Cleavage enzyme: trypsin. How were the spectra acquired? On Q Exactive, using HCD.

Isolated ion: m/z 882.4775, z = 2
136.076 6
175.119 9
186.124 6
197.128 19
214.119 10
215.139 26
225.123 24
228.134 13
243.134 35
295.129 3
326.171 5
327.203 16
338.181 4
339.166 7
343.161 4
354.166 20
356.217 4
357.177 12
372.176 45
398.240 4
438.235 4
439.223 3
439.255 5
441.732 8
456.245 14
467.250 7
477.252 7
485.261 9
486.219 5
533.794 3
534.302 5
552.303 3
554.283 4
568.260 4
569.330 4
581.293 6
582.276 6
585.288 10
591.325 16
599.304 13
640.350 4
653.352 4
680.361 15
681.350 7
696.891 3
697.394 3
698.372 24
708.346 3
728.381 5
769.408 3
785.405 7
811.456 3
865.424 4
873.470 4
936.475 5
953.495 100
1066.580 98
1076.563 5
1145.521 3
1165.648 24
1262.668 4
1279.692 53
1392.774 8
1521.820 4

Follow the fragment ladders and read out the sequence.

The 2+ precursor at m/z 882.4775 corresponds to a neutral mass of 1762.940 Da.

y-ion series, C-terminus onward, starting at 19.018 (water plus a proton):
y1 175.119: +156.101 = R
y2 338.181: +163.062 = Y
y4 534.302: +196.121 = possibly P + V (order not shown)
y5 591.325: +57.023 = G
y6 728.381: +137.056 = H
y7 785.405: +57.024 = G
y9 953.495: +168.090 = possibly A + P (order not shown)
y10 1066.580: +113.085 = L/I
y11 1165.648: +99.068 = V
y12 1279.692: +114.044 = N
y13 1392.774: +113.082 = L/I
y14 1521.820: +129.046 = E
The last y ion falls 242.13 short of MH+, which corresponds to possibly E + L/I, or K + N (order not shown)

Stepping through the b ions from the N-terminus, beginning from a proton (1.007):
b2 243.134: +242.127 = possibly E + L/I, or K + N (order not shown)
b3 372.176: +129.042 = E
b4 485.261: +113.085 = L/I
b5 599.304: +114.043 = N
b6 698.372: +99.068 = V
b7 811.456: +113.084 = L/I

Putting the steps together: [gap 242.127]ELNVL[gap 168.090]GHG[gap 196.121]YR. This is not a full sequence. Any L could be I.

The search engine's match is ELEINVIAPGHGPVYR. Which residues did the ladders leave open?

Gap 242.127 -> EL (242.127)
Gap 168.090 -> AP (168.090)
Gap 196.121 -> PV (196.121)
The whole peptide comes to 1762.937 Da, against 1762.940 measured.

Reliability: secure, 99%
Peak assignments: [(136.076, "Y immonium"), (175.119, "y(1)"), (186.124, "int(NV-CO)"), (197.128, "int(PV)"), (214.119, "int(NV)"), (215.139, "a(2)"), (225.123, "b(2)-H2O"), (228.134, "int(IN)"), (243.134, "b(2)"), (327.203, "int(INV)"), (338.181, "y(2)"), (339.166, "int(EIN-H2O)"), (354.166, "b(3)-H2O"), (356.217, "int(LEI)"), (357.177, "int(EIN)"), (372.176, "b(3)"), (398.240, "int(NVIA)"), (441.732, "y(8)^2+"), (456.245, "int(EINV)"), (467.250, "b(4)-H2O"), (477.252, "y(9)^2+"), (485.261, "b(4)"), (533.794, "y(10)^2+"), (534.302, "y(4)"), (581.293, "b(5)-H2O"), (582.276, "b(5)-NH3"), (591.325, "y(5)"), (599.304, "b(5)"), (640.350, "y(12)^2+"), (680.361, "b(6)-H2O"), (681.350, "b(6)-NH3"), (696.891, "y(13)^2+"), (697.394, "y(13)^2+ isotope"), (698.372, "b(6)"), (728.381, "y(6)"), (785.405, "y(7)"), (811.456, "b(7)"), (865.424, "y(8)-NH3"), (873.470, "p-H2O^2+"), (936.475, "y(9)-NH3"), (953.495, "y(9)"), (1066.580, "y(10)"), (1165.648, "y(11)"), (1262.668, "y(12)-NH3"), (1279.692, "y(12)"), (1392.774, "y(13)"), (1521.820, "y(14)")]